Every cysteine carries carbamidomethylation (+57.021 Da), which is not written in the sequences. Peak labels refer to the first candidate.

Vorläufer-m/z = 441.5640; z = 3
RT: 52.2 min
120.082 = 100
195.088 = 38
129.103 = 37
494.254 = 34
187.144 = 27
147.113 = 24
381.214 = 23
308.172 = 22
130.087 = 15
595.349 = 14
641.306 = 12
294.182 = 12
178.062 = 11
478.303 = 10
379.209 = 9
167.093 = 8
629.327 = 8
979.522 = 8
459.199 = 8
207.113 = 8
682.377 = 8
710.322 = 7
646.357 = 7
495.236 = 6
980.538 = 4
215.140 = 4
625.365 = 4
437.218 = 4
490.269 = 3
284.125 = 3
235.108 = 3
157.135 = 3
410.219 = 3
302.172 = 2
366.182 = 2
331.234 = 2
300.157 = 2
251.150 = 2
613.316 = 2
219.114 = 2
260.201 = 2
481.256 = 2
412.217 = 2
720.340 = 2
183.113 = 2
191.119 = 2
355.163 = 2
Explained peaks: 147.113 = y(1), 294.182 = y(2), 381.214 = y(3), 595.349 = y(5), 682.377 = y(6), 195.088 = b(2), 308.172 = b(3), 379.209 = b(4), 641.306 = b(6), 129.103 = y(1)-H2O, 130.087 = y(1)-NH3, 710.322 = b(7)-H2O, 167.093 = a(2), 187.144 = internal TL-CO, 207.113 = internal FS-CO, 215.140 = internal TL, 235.108 = internal FS, 251.150 = internal HL, 300.157 = internal LAD, 302.172 = internal STL, 437.218 = internal HLAD, 120.082 = imm F
Ranking: {"GHLADFSTLSFK": 0.99}
Error: +2.7 ppm
Intensity explained: 73%
Backbone bonds with an ion: 8 of 11
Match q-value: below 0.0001
Taxon: Brucella abortus
Observed mass: 1321.670 Da
Residues the ladder does not order: G1-H2, D5-F6, T8-L9

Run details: Taxon: Brucella abortus. Recorded for this sample: strain: 104-M; material: cells. Proteins were cut into peptides with trypsin. MS/MS acquired on Q Exactive.